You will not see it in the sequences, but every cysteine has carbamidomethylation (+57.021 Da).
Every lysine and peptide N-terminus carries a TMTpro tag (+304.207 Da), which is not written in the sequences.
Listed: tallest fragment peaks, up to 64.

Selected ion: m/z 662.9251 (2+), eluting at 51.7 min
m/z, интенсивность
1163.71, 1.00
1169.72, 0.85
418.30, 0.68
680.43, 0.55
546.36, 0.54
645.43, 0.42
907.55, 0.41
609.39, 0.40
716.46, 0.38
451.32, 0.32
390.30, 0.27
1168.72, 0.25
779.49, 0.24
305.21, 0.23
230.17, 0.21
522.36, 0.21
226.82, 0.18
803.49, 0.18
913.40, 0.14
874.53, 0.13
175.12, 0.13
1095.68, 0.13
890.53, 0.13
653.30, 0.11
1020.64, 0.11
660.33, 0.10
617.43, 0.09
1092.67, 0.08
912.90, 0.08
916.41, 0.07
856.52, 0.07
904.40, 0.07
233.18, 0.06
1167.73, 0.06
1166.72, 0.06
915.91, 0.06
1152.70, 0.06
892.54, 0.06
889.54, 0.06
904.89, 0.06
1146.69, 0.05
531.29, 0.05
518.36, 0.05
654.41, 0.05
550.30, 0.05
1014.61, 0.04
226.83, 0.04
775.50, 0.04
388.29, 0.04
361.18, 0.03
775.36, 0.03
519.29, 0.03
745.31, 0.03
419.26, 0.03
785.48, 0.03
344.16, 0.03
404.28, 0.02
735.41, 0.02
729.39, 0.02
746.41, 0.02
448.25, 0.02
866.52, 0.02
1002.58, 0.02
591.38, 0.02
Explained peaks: tag ion 305.21; a1 390.30; b1 418.30; y1 451.32; a2 518.36; y2 522.36; b2 546.36; y3-H2O 591.38; y3 609.39; a3 617.43; b3 645.43; precursor-NH3++ 654.41; y4 680.43; b4 716.46; a5 775.50; y5 779.49; b5-H2O 785.48; b5 803.49; b6-H2O 856.52; b6 874.53; y6-H2O 889.54; y6-NH3 890.53; y6 907.55
First choice: IQVASAK [very strong]
Chemical formula: C47[13C]14H107N11[15N]4O16
Monoisotopic mass: 1323.8371 Da
Share of listed intensity explained: 55%
From protein: Uncharacterized protein (Bd0401, Q6MQQ9)
Location: 598-604
Neutral mass: 1323.836 Da
Apparently also in the isolation window: NFDNMREDEGLADR (3+), giving y1 175.12; y3 361.18; y5 531.29; y6 660.33; y7 775.36; y8 904.40

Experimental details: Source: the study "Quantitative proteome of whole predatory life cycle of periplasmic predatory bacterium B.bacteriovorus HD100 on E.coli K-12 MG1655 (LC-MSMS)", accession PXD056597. Organism: Bdellovibrio bacteriovorus HD100. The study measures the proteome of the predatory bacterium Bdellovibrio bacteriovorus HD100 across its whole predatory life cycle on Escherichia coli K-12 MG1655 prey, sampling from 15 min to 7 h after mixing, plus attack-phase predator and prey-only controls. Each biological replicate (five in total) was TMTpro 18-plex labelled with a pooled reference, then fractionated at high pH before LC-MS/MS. Sample details: strain: HD100 and K-12 MG1655; material: cell pellet; genotype: wild type; medium: Ca/HEPES buffer. Enzymatic digestion was performed using trypsin. Acquisition instrument: Orbitrap Fusion Lumos.